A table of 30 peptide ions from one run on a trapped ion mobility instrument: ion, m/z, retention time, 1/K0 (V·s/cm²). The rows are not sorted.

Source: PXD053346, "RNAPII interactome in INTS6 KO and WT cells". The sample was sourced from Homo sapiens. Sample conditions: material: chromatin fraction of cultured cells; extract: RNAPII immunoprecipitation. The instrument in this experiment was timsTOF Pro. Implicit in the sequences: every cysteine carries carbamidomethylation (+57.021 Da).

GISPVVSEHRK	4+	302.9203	8.0	0.656
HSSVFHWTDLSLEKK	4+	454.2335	23.1	0.754
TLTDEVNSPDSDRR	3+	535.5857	11.7	0.756
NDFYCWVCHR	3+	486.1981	25.2	0.747
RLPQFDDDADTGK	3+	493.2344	15.9	0.787
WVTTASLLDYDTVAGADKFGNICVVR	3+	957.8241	39.1	1.006
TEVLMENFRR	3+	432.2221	19.7	0.743
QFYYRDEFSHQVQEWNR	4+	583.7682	24.5	0.850
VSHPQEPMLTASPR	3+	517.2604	14.8	0.793
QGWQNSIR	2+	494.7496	15.2	0.832
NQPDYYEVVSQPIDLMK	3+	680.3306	35.8	0.915
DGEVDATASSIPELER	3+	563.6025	25.3	0.842
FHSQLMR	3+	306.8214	11.3	0.657
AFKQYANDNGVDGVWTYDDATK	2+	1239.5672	24.6	1.250
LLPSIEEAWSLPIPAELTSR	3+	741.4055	42.8	0.879
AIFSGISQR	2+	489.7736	20.7	0.807
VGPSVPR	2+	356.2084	11.0	0.687
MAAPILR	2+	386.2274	18.5	0.745
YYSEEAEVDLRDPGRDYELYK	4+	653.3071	24.8	0.893
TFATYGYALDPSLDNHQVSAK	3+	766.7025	27.4	0.941
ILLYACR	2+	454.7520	21.0	0.782
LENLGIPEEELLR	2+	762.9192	33.6	1.014
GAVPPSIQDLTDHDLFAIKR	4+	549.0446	32.7	0.831
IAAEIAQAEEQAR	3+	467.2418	18.4	0.786
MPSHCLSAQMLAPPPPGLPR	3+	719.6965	27.8	0.955
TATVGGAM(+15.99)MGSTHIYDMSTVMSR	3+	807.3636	26.3	0.950
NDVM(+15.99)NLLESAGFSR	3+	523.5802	34.4	0.800
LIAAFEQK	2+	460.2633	19.7	0.793
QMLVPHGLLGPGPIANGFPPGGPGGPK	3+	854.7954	34.5	0.954
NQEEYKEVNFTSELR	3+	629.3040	22.3	0.869